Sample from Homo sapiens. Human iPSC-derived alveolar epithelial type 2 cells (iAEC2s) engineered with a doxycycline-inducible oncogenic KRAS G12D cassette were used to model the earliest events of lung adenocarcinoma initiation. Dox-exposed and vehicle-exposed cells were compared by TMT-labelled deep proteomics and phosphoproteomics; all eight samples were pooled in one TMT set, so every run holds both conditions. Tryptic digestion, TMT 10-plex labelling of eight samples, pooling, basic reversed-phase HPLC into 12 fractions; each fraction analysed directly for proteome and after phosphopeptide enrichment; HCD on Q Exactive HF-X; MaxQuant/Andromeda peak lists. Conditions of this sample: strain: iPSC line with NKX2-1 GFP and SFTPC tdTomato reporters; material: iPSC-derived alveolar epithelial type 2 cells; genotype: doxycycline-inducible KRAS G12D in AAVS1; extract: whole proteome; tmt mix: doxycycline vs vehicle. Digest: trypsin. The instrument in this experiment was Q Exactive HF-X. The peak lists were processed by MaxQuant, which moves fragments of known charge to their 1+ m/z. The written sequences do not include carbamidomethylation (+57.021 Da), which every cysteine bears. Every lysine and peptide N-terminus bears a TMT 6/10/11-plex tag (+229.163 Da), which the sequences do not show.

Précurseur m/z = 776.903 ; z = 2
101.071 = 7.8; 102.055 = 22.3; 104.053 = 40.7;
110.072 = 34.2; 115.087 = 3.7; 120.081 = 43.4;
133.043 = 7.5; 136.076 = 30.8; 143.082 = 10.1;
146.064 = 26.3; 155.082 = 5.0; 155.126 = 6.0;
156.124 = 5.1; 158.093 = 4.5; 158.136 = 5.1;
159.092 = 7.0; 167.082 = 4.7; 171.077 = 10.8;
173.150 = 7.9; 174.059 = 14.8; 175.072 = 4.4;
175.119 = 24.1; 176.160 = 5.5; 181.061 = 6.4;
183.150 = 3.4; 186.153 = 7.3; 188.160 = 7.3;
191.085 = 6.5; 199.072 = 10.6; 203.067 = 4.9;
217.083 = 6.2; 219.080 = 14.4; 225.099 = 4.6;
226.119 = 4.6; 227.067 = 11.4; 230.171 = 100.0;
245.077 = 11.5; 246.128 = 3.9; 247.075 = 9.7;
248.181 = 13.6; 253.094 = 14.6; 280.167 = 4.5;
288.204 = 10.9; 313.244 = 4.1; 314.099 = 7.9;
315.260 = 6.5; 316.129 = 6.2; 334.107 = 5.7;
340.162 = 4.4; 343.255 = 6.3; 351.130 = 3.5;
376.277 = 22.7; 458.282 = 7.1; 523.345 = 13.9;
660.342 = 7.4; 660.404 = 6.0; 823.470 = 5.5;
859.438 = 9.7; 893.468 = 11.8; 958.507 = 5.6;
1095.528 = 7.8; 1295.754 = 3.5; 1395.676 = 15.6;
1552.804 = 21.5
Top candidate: LDSDAAGVFCIR (prob. 0.99)
Modified residues: only the fixed ones; Chemical formula: C64[13C]4H110N17[15N]O21S; Intensity explained: 36%; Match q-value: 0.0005; Protein match: DNA-directed RNA polymerase I subunit RPA43 (POLR1F, Q3B726); Location: 184-195; Observed mass: 1551.791 Da; Stretches of unproven order: S3-D4, A5-G7, F9-C10
Peak assignments:
F immonium	120.081
C(cam) immonium	133.043
y1-NH3	158.093
y1	175.119
tag ion	230.171
y2	288.204
a1	315.260
b1	343.255
b2	458.282
b4	660.342
b7	859.438
y8	893.468
b8	958.507
y10	1095.528
precursor	1552.804